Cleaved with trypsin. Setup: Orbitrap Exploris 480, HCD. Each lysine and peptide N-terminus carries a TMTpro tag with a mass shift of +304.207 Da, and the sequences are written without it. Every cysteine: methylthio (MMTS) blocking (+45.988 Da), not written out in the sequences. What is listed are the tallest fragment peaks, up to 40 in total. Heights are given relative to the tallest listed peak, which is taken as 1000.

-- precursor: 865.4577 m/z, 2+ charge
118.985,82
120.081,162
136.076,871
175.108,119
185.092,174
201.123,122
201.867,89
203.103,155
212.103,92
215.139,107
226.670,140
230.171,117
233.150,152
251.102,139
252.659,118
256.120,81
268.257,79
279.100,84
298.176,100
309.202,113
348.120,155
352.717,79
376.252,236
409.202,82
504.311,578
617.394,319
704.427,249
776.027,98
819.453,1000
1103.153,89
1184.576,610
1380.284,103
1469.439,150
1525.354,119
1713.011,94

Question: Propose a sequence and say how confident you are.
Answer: AQLSDYSDIVTTL (99%)

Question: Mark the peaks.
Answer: b(5) at 819.453; immonium Y at 136.076; b(8) at 1184.576; b(2) at 504.311; b(3) at 617.394; b(4) at 704.427; b(1) at 376.252; int(TT-H2O) at 185.092; int(TT) at 203.103; y(2) at 233.150; int(YS) at 251.102; int(LS) at 201.123; int(TT-CO) at 175.108; y(2)-H2O at 215.139; int(DY) at 279.100

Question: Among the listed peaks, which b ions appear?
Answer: b1, b2, b3, b4, b5 and b8.

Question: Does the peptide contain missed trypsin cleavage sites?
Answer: No missed cleavages.

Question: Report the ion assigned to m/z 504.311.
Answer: You are looking at b(2) at m/z 504.311, which corresponds to the first 2 residues (AQ), charge 1+.